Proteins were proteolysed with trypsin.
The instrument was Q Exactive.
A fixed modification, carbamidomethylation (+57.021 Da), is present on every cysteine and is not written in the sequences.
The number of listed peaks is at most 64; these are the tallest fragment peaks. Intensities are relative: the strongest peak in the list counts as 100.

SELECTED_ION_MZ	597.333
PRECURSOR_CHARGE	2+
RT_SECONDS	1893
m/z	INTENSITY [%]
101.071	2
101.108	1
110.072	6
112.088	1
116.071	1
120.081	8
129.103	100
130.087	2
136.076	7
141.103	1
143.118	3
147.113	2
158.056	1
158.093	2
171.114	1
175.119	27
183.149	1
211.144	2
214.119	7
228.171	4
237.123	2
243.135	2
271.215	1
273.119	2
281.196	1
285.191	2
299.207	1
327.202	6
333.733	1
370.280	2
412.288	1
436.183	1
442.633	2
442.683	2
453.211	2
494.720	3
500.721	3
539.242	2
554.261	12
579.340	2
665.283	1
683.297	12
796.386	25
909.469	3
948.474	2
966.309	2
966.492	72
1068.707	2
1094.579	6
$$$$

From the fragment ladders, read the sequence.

Precursor m/z = 597.333, charge = 2+, neutral mass = 1192.651 Da.

y series, read from the C-terminus, starting from water plus a proton (19.018):
y1 175.119: +156.101 = R
y3 453.211: +278.092 = a gap that could be D + Y, or F + M, or M + M(+15.99)
y4 554.261: +101.050 = T
y5 683.297: +129.036 = E
y6 796.386: +113.089 = L/I
y7 909.469: +113.083 = L/I
y8 966.492: +57.023 = G
y9 1094.579: +128.087 = K
What remains between the final y ion and the whole peptide (MH+)? 99.08 = V

b series | from N-terminus | start H+ (1.007):
b2 228.171: +227.164 = a gap that could be K + V
b3 285.191: +57.020 = G

Result: VKGLLET<278.092>R, incomplete where a mass is shown. I and L are not distinguished.

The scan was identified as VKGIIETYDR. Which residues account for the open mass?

Gap 278.092 -> YD (278.090)
Its calculated mass is 1192.645 Da, and the precursor gives 1192.651.

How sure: confident, 99%
Ion assignments: 175.119: y1; 453.211: y3; 554.261: y4; 683.297: y5; 796.386: y6; 909.469: y7; 966.492: y8; 1094.579: y9; 228.171: b2; 285.191: b3; 158.093: y1-NH3; 273.119: y2-NH3; 436.183: y3-NH3; 665.283: y5-H2O; 948.474: y8-H2O; 211.144: b2-NH3; 143.118: int(GI-CO); 171.114: int(GI); 243.135: int(IE); 299.207: int(KGI); 101.108: Imm-K; 112.088: Imm-R-NH3; 136.076: Imm-Y